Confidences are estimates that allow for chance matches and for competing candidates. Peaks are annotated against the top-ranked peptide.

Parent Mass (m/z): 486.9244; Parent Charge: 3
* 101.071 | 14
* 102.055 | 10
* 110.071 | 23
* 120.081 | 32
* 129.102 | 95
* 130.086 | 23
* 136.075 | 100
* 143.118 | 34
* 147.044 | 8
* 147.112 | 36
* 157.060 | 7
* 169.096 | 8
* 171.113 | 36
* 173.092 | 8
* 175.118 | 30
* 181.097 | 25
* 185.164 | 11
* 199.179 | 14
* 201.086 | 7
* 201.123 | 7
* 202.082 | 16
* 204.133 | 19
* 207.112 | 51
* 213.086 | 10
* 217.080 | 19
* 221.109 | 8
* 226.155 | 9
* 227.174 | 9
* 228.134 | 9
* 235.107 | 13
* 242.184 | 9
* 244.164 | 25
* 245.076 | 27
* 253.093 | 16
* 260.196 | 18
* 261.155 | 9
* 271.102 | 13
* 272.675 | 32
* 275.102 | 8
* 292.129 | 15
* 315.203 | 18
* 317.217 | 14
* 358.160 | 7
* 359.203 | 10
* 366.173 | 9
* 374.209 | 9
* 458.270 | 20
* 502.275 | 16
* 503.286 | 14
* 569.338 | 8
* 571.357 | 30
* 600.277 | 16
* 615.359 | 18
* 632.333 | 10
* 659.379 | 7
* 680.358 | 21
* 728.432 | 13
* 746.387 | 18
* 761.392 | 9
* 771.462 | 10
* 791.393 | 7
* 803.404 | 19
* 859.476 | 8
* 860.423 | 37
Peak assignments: 147.11 y1; 244.16 y2; 315.20 y3; 272.68 y5++; 859.48 y8; 235.11 b2; 600.28 b5; 129.10 y1-H2O; 130.09 y1-NH3; 226.16 y2-H2O; 207.11 a2; 366.17 int DHL; 110.07 immonium H; 120.08 immonium F
Matches:
#1 SFDHLISDTKAPK | 0.99
Modifications: none
Chemical formula: C65H103N17O21
Monoisotopic mass: 1457.7514 Da
Error: -0.0 ppm
Share of listed intensity explained: 32%
Bond coverage: 6 of 12
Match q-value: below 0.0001
Source protein: Neurofibromin (NF1, P21359)
Protein positions: 2543-2555
Protein's organism: Homo sapiens
Residues whose order the peaks leave open: S1-F2, D3-L5, I6-D8, T9-K10

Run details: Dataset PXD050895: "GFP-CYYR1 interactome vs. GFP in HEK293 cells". Source species: Homo sapiens. Sample conditions: strain: HEK293; material: cell lysate; extract: GFP-Trap affinity pull-down. Peptides were produced with trypsin as the protease. Acquired on Q Exactive HF-X with HCD.